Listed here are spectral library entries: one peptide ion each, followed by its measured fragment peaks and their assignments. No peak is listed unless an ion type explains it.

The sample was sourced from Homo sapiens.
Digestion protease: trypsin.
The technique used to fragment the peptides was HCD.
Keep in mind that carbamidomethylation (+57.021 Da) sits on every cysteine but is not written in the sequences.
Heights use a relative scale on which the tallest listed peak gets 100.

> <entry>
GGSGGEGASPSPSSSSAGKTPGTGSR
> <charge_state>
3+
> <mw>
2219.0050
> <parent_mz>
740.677
102.055 [5] (Imm-E)
115.050 [10] (b2)
175.119 [3] (y1)
184.071 [4] (b3-H2O)
185.091 [10] (int. SP)
187.071 [15] (int. GE)
202.082 [10] (b3)
216.097 [3] (int. GAS)
241.092 [13] (b4-H2O)
244.092 [11] (int. GGE)
298.114 [14] (b5-H2O)
301.113 [5] (int. GGEG)
316.124 [4] (b5)
331.124 [4] (int. SGGE)
417.171 [3] (a6)
427.156 [29] (b6-H2O)
445.165 [11] (b6)
484.177 [10] (b7-H2O)
555.215 [20] (b8-H2O)
573.226 [10] (b8)
574.292 [38] (y6)
642.244 [12] (b9-H2O)
660.254 [10] (b9)
675.341 [18] (y7)
688.841 [37] (y15^2)
732.356 [4] (y16^2)
734.668 [3] (precursor-H2O^3)
771.875 [8] (y17-H2O^2)
780.882 [100] (y17^2)
815.391 [9] (y18-H2O^2)
824.398 [76] (y18^2)
859.922 [15] (y19^2)
879.421 [3] (y20-H2O^2)
888.427 [52] (y20^2)
952.942 [10] (y21^2)
981.456 [14] (y22^2)
1009.965 [8] (y23^2)
1376.668 [4] (y15)
Reliability: 99%

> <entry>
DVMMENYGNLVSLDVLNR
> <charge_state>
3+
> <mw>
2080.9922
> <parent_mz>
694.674
104.053 [7] (Imm-M)
136.076 [4] (Imm-Y)
172.072 [3] (int. GN)
173.128 [8] (int. SL-CO)
175.119 [6] (y1)
187.108 [32] (a2)
201.123 [4] (int. SL)
215.102 [21] (b2)
235.093 [2] (int. MM-CO)
244.092 [1] (int. EN)
261.090 [3] (int. ME)
263.088 [1] (int. MM)
272.136 [1] (y2-NH3)
278.113 [1] (int. NY)
285.156 [2] (int. GNL)
289.161 [6] (y2)
316.150 [5] (int. SLD)
335.135 [2] (int. NYG)
346.143 [12] (b3)
375.134 [2] (int. MEN)
402.245 [15] (y3)
415.217 [1] (int. VSLD)
449.177 [2] (int. NYGN)
477.183 [1] (b4)
501.314 [15] (y4)
599.313 [1] (y5-NH3)
606.226 [4] (b5)
616.341 [41] (y5)
720.268 [3] (b6)
729.425 [13] (y6)
798.448 [2] (y7-H2O)
799.433 [2] (y7-NH3)
816.457 [100] (y7)
883.333 [7] (b7)
897.513 [2] (y8-H2O)
915.525 [28] (y8)
923.324 [1] (b8-NH3)
1028.608 [3] (y9)
1037.371 [6] (b9-NH3)
1054.397 [7] (b9)
1150.456 [3] (b10-NH3)
1167.480 [15] (b10)
1199.675 [3] (y11)
1362.732 [1] (y12)
Reliability: 99%